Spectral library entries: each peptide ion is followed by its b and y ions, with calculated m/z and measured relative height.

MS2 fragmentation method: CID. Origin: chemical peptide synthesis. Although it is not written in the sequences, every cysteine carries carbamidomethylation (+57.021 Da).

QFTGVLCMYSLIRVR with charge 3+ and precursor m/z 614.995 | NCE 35
1310.7072 ... 1 = y10
1300.6064 ... 1 = b11
1100.4904 ... 14 = b9
937.4270 ... 1 = b8
906.5519 ... 2 = y7
857.9602 ... 39 = y14++
834.9337 ... 147 = b14++
806.3865 ... 9 = b7
785.3995 ... 127 = b13++
784.4260 ... 658 = y13++
743.4886 ... 15 = y6
733.9022 ... 307 = y12++
705.3914 ... 90 = y11++
656.4566 ... 999 = y5
655.8572 ... 999 = y10++
646.3559 ... 14 = b6
599.3152 ... 278 = y9++
543.3726 ... 20 = y4
533.2719 ... 10 = b5
519.2999 ... 47 = y8++
453.7796 ... 26 = y7++
434.2034 ... 4 = b4
430.2885 ... 12 = y3
377.1819 ... 16 = b3
372.2480 ... 26 = y6++
276.1343 ... 22 = b2
274.1874 ... 29 = y2
272.1899 ... 8 = y4++
175.1190 ... 5 = y1

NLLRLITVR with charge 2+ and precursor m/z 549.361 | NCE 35
983.6724 ... 4 = y8
923.6036 ... 999 = b8
870.5883 ... 36 = y7
824.5353 ... 360 = b7
757.5043 ... 35 = y6
723.4875 ... 480 = b6
610.4035 ... 102 = b5
601.4032 ... 627 = y5
497.3195 ... 313 = b4
492.3398 ... 121 = y8++
488.3191 ... 361 = y4
462.3055 ... 35 = b8++
435.7978 ... 138 = y7++
412.7713 ... 29 = b7++
379.2558 ... 53 = y6++
375.2350 ... 306 = y3
362.2474 ... 2 = b6++
341.2183 ... 175 = b3
305.7054 ... 13 = b5++
274.1874 ... 87 = y2
249.1634 ... 4 = b4++
228.1343 ... 177 = b2
175.1190 ... 435 = y1

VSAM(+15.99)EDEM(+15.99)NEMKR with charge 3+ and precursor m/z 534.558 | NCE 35
1299.4537 ... 1 = b11
1197.4874 ... 1 = y9
1168.4133 ... 1 = b10
1068.4448 ... 1 = y8
1039.3707 ... 1 = b9
953.4179 ... 4 = y7
925.3278 ... 1 = b8
824.3753 ... 8 = y6
778.2924 ... 5 = b7
751.7996 ... 754 = y12++
708.2836 ... 999 = y11++
677.3399 ... 20 = y5
672.7651 ... 210 = y10++
649.2498 ... 13 = b6
599.2474 ... 100 = y9++
563.2970 ... 7 = y4
534.7261 ... 1 = y8++
534.2228 ... 1 = b5
477.2126 ... 55 = y7++
434.2544 ... 19 = y3
412.6913 ... 43 = y6++
405.1802 ... 18 = b4
339.1736 ... 4 = y5++
303.2139 ... 3 = y2
282.1521 ... 1 = y4++
258.1448 ... 8 = b3
217.6308 ... 4 = y3++
187.1077 ... 41 = b2
175.1190 ... 17 = y1

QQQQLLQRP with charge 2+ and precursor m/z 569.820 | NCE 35
1023.5694 ... 11 = b8
1010.5742 ... 16 = y8
882.5156 ... 107 = y7
867.4683 ... 91 = b7
754.4570 ... 118 = y6
739.4097 ... 94 = b6
626.3984 ... 248 = y5
626.3256 ... 248 = b5
513.3143 ... 999 = y4
512.2883 ... 906 = b8++
400.2303 ... 461 = y3
385.1830 ... 62 = b3
377.7321 ... 7 = y6++
272.1717 ... 404 = y2
257.1608 ... 87 = y4++
257.1244 ... 87 = b2

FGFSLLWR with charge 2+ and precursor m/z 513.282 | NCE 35
878.4883 ... 232 = y7
851.4450 ... 118 = b7
821.4669 ... 561 = y6
674.3984 ... 999 = y5
665.3657 ... 310 = b6
587.3664 ... 463 = y4
552.2817 ... 262 = b5
474.2823 ... 904 = y3
439.1976 ... 135 = b4
411.2371 ... 502 = y6++
361.1983 ... 664 = y2
352.1656 ... 270 = b3
337.7029 ... 4 = y5++
294.1868 ... 6 = y4++
205.0972 ... 215 = b2
175.1190 ... 102 = y1

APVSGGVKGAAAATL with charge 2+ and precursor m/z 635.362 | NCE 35
1198.6790 ... 1 = y14
1138.6215 ... 21 = b14
1101.6262 ... 71 = y13
1037.5739 ... 782 = b13
1002.5579 ... 247 = y12
966.5367 ... 368 = b12
915.5258 ... 144 = y11
895.4996 ... 254 = b11
858.5043 ... 94 = y10
824.4625 ... 194 = b10
801.4828 ... 37 = y9
753.4254 ... 34 = b9
702.4145 ... 120 = y8
696.4039 ... 131 = b8
599.8431 ... 88 = y14++
574.3195 ... 43 = y7
569.8144 ... 999 = b14++
568.3090 ... 249 = b7
551.3168 ... 45 = y13++
519.2905 ... 326 = b13++
517.2980 ... 9 = y6
501.7826 ... 7 = y12++
483.7720 ... 195 = b12++
469.2405 ... 66 = b6
458.2665 ... 1 = y11++
448.2534 ... 27 = b11++
446.2609 ... 55 = y5
412.2191 ... 40 = b5
401.2451 ... 1 = y9++
377.2163 ... 1 = b9++
375.2238 ... 20 = y4
355.1976 ... 60 = b4
304.1867 ... 59 = y3
268.1656 ... 95 = b3
233.1496 ... 261 = y2

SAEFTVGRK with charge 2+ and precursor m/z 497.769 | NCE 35
907.4996 ... 4 = y8
848.4261 ... 196 = b8
836.4625 ... 292 = y7
707.4199 ... 946 = y6
692.3250 ... 7 = b7
635.3035 ... 23 = b6
560.3515 ... 999 = y5
536.2351 ... 72 = b5
459.3038 ... 559 = y4
454.2534 ... 243 = y8++
435.1874 ... 96 = b4
424.7167 ... 32 = b8++
418.7349 ... 647 = y7++
360.2354 ... 480 = y3
354.2136 ... 295 = y6++
303.2139 ... 39 = y2
288.1190 ... 338 = b3
280.6794 ... 26 = y5++
230.1555 ... 6 = y4++
159.0764 ... 210 = b2
147.1128 ... 23 = y1

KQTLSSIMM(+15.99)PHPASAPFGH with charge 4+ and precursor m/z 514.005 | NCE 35
1295.5659 ... 1 = y12
1270.6283 ... 1 = b11
1164.5255 ... 1 = y11
1036.5166 ... 1 = b9
1017.4901 ... 1 = y10
949.4686 ... 2 = b18++
920.4373 ... 1 = y9
889.4811 ... 14 = b8
848.4027 ... 1 = y16++
847.4236 ... 2 = b16++
798.8973 ... 30 = b15++
791.8607 ... 13 = y15++
783.3784 ... 197 = y8
763.3787 ... 7 = b14++
758.4407 ... 90 = b7
748.3447 ... 67 = y14++
704.8287 ... 92 = y13++
686.3256 ... 8 = y7
684.3441 ... 37 = b12++
648.2866 ... 999 = y12++
645.3566 ... 132 = b6
642.3063 ... 34 = y18+++
635.8177 ... 16 = b11++
633.3148 ... 15 = b18+++
615.2885 ... 14 = y6
614.3077 ... 18 = b17+++
582.7664 ... 231 = y11++
567.2883 ... 6 = b10++
565.9376 ... 20 = y16+++
558.3246 ... 55 = b5
532.9340 ... 8 = b15+++
528.2565 ... 69 = y5
528.2429 ... 69 = y15+++
518.7619 ... 5 = b9++
499.2322 ... 222 = y14+++
480.2442 ... 31 = b13+++
471.2926 ... 80 = b4
470.2215 ... 115 = y13+++
460.7223 ... 49 = y9++
457.2194 ... 59 = y4
456.5652 ... 25 = b12+++
445.2442 ... 47 = b8++
432.5269 ... 205 = y12+++
424.2143 ... 23 = b11+++
392.1928 ... 28 = y8++
388.8467 ... 12 = y11+++
379.7240 ... 70 = b7++
360.1666 ... 6 = y3
358.2085 ... 18 = b3
323.1819 ... 9 = b6++
308.1479 ... 3 = y6++
279.6659 ... 16 = b5++
257.1608 ... 10 = b2
236.1499 ... 17 = b4++
229.1133 ... 17 = y4++
213.0982 ... 5 = y2
156.0768 ... 37 = y1

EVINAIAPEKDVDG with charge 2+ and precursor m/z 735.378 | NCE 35
1394.7162 ... 1 = b13
1340.7056 ... 1 = y13
1279.6892 ... 274 = b12
1241.6372 ... 36 = y12
1180.6208 ... 335 = b11
1128.5531 ... 117 = y11
1065.5939 ... 49 = b10
1014.5102 ... 64 = y10
943.4731 ... 307 = y9
937.4989 ... 41 = b9
830.3890 ... 938 = y8
808.4564 ... 11 = b8
759.3519 ... 999 = y7
711.4036 ... 392 = b7
697.8618 ... 796 = b13++
662.2991 ... 20 = y6
640.3665 ... 822 = b6
640.3483 ... 822 = b12++
621.3223 ... 77 = y12++
590.8140 ... 753 = b11++
533.3006 ... 50 = b10++
533.2566 ... 50 = y5
527.2824 ... 241 = b5
472.2402 ... 2 = y9++
456.2453 ... 26 = b4
405.1616 ... 8 = y4
380.1796 ... 1 = y7++
342.2024 ... 26 = b3
290.1347 ... 13 = y3
229.1183 ... 16 = b2

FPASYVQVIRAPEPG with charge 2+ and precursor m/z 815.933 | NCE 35
1458.7739 ... 361 = b13
1386.7375 ... 53 = y13
1329.7313 ... 10 = b12
1315.7004 ... 148 = y12
1232.6786 ... 516 = b11
1228.6685 ... 103 = y11
1161.6415 ... 455 = b10
1065.6051 ... 324 = y10
1005.5404 ... 313 = b9
966.5367 ... 448 = y9
892.4564 ... 186 = b8
838.4781 ... 272 = y8
793.3879 ... 151 = b7
778.4170 ... 176 = b14++
742.3988 ... 163 = y14++
739.4097 ... 503 = y7
729.8906 ... 999 = b13++
665.3693 ... 198 = b12++
665.3293 ... 198 = b6
658.3539 ... 19 = y12++
626.3256 ... 760 = y6
616.8430 ... 62 = b11++
614.8379 ... 20 = y11++
581.3244 ... 28 = b10++
566.2609 ... 77 = b5
533.3062 ... 4 = y10++
470.2245 ... 202 = y5
403.1976 ... 24 = b4
399.1874 ... 114 = y4
370.2085 ... 10 = y7++
316.1656 ... 31 = b3
302.1347 ... 12 = y3
245.1284 ... 12 = b2